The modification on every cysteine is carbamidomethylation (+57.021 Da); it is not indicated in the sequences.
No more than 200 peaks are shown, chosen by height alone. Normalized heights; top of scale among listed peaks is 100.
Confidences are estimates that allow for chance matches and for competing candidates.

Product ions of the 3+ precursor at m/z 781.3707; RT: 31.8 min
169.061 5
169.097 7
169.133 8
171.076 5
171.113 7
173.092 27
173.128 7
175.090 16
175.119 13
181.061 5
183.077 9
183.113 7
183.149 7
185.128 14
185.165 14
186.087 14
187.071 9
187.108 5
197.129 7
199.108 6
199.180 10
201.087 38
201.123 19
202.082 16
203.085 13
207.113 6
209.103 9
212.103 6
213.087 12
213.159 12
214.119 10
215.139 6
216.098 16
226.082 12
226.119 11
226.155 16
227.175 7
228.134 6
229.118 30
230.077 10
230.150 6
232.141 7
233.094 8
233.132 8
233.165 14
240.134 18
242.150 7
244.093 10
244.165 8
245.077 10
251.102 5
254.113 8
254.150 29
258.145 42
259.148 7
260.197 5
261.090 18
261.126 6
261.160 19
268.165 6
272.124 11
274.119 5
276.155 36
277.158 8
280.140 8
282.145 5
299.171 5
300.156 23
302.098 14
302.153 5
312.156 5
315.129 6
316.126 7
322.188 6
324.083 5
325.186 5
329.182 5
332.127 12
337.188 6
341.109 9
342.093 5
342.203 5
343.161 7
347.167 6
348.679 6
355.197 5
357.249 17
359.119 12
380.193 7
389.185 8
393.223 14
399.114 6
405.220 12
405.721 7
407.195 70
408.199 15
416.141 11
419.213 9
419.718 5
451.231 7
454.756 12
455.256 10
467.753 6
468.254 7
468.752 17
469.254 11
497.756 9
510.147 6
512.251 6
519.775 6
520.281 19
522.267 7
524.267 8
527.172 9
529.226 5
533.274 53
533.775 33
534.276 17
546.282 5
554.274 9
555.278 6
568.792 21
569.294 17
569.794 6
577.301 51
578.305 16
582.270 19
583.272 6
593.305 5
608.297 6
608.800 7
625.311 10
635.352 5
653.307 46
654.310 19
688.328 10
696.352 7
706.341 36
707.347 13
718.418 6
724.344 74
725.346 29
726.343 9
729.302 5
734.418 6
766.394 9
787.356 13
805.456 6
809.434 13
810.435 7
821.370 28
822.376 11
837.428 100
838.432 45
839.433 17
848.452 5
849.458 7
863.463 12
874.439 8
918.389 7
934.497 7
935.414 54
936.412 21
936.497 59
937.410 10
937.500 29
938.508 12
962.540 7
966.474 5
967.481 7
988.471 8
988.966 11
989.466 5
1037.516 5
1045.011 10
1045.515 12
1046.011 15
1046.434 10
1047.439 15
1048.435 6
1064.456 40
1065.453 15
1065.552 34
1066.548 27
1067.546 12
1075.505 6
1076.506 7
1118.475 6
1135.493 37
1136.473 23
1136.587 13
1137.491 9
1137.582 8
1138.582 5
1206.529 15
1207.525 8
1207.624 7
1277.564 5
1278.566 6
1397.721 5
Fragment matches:
- y2 +EK, 276.16
- y3 +M, 407.20
- y4 +L, 520.28
- y5 +G, 577.30
- y6 +E, 706.34
- y7 +D, 821.37
- y8 +N, 935.41
- y9 +E, 1064.46
- y10 +A, 1135.49
- y11 +A, 1206.53
- y12 +A, 1277.56
- b3 +AME, 332.13
- b5 +LH, 582.27
- b6 +A, 653.31
- b7 +A, 724.34
- b8 +L, 837.43
- b8²⁺, 419.21
- b9 +V, 936.50
- b9²⁺, 468.75
- b10²⁺ +E, 533.27
- b11²⁺ +A, 568.79
- b12 +A, 1207.62
- y2-H2O, 258.15
- y3-H2O, 389.19
- y6-H2O, 688.33
- y8-NH3, 918.39
- y9-NH3, 1047.44
- y10-NH3, 1118.48
- b10-H2O²⁺, 524.27
- a2, 175.09
- a5, 554.27
- a6, 625.31
- a7, 696.35
- a8, 809.43
- int EG-H2O, 169.06
- int GL, 171.11
- int EA-CO, 173.09
- int EA-H2O, 183.08
- int AL, 185.13
- int LV-CO, 185.17
- int EG, 187.07
- int EA, 201.09
- int VE-CO, 201.12
- int ND-CO, 202.08
- int HA, 209.10
- int LV, 213.16
- int AAA, 214.12
- int EN-CO, 216.10
- int EN-H2O, 226.08
- int VE, 229.12
- int ND, 230.08
- int ME-CO, 233.09
- int EN, 244.09
- int DE, 245.08
- int EAA-H2O, 254.11
- int ME, 261.09
- int EAA, 272.12
- int HAA, 280.14
- int VEA-H2O, 282.15
- int VEA, 300.16
- int DEG, 302.10
- int GLM, 302.15
- int AEN, 315.13
- int LHA, 322.19
- int END-H2O, 341.11
- int LVE, 342.20
- int EAAA, 343.16
- int END, 359.12
- int ELH, 380.19
- int LHAA, 393.22
- int NDEG, 416.14
- int ELHA, 451.23
- y2-H2O isotope, 259.15
- y2 isotope, 277.16
- y3 isotope, 408.20
- b8²⁺ isotope, 419.72
- b9²⁺ isotope, 469.25
- b10²⁺ isotope, 533.78
- b10²⁺ 2nd isotope, 534.28
- a5 isotope, 555.28
- b11²⁺ isotope, 569.29
- b11²⁺ 2nd isotope, 569.79
- y5 isotope, 578.31
- b5 isotope, 583.27
- b6 isotope, 654.31
- y6 isotope, 707.35
- b7 isotope, 725.35
- b7 2nd isotope, 726.34
- a8 isotope, 810.44
- y7 isotope, 822.38
- b8 isotope, 838.43
- b8 2nd isotope, 839.43
- y8 isotope, 936.41
- y8 2nd isotope, 937.41
- b9 isotope, 937.50
- b9 2nd isotope, 938.51
- y9-NH3 isotope, 1048.44
- y9 isotope, 1065.45
- y11 isotope, 1207.53
- y12 isotope, 1278.57
First choice: AMELHAALVEAAAENDEGLMEK
Confidence in the match: 0.95
PTMs: none; Molecular formula: C98H160N26O36S2; Theoretical neutral mass: 2341.0930 Da; Explained intensity: 68%; Bonds covered: 17 of 21; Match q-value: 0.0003; Precursor neutral mass: 2341.090 Da

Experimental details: Enzymatic digestion was performed using trypsin. The mass spectrometer used was Q Exactive, with HCD as the fragmentation method.